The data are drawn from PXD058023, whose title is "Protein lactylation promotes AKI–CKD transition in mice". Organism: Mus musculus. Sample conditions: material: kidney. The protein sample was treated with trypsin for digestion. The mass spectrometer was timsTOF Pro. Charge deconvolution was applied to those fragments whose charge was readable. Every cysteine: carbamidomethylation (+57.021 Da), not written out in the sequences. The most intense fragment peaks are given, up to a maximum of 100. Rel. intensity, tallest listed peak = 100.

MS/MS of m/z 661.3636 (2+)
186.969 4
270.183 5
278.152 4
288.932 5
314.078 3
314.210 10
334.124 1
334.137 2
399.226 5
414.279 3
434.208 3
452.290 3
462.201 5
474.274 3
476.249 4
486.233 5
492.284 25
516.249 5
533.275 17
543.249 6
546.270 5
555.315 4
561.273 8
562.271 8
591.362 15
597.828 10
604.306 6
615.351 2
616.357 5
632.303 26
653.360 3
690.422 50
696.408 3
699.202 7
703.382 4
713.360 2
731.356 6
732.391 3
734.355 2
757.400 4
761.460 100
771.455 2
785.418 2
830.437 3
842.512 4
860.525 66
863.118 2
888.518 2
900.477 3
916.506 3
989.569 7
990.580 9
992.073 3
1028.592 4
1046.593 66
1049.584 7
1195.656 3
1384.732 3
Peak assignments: {"y_2": 278.152, "y_3": 492.284, "y_5": 690.422, "y_6": 761.460, "y_7": 860.525, "y_8": 989.569, "y_9": 1046.593, "b_5": 462.201, "b_6": 561.273, "b_7": 632.303, "b_9": 830.437, "y_3-H2O": 474.274, "y_9-H2O": 1028.592, "b_6-H2O": 543.249, "b_8-H2O": 713.360, "a_6": 533.275, "a_7": 604.306, "int VAV": 270.183, "int VK[hydroxyisobutyryl]": 314.210, "int FGE": 334.137, "int EVAV": 399.226}
Ranking:
#1 GAFGEVAVVK[hydroxyisobutyryl]MK | 90%
Modifications: hydroxyisobutyrylation on K10
Elemental formula: C60H100N14O17S
Precursor error: +1.1 ppm
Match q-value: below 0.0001
Organism: Mus musculus
Observed mass: 1320.713 Da